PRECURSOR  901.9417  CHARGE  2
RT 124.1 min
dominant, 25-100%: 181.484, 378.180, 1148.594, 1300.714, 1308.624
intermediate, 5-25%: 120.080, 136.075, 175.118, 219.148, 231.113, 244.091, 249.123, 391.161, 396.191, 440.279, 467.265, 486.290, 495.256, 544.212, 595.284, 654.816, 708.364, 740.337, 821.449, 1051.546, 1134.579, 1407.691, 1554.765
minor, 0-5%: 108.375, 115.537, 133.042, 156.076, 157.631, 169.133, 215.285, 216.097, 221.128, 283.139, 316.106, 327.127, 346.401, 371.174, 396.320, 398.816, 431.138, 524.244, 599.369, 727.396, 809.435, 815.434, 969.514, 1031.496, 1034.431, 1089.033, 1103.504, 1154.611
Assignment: FTFVC[Carbamidomethyl]PTEIIAFSDR
ID confidence: confident
Modifications: carbamidomethylation on C5 | Monoisotopic mass: 1801.8709 Da | Error: -1.1 ppm | Bonds covered: 10 of 14 | From protein: Peroxiredoxin-1 (PRDX1, Q06830) | Position in protein: 48-62 | Observed mass: 1801.869 Da | Residues whose order the peaks leave open: F1-T2, T7-E8, F12-D14
Fragment annotation: 120.080 = imm. F; 133.042 = imm. C(cam); 175.118 = y1; 221.128 = a2; 231.113 = b2-18; 249.123 = b2; 378.180 = b3-18; 396.191 = b3; 467.265 = a4; 495.256 = b4; 524.244 = y4; 595.284 = y5; 654.816 = y11(2+); 708.364 = y6; 821.449 = y7; 1051.546 = y9; 1148.594 = y10; 1308.624 = y11; 1407.691 = y12; 1554.765 = y13

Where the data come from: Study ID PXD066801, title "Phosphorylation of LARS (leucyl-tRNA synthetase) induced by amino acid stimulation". The origin of the sample is Homo sapiens. Cleaved with trypsin. Source instrument: Orbitrap Eclipse.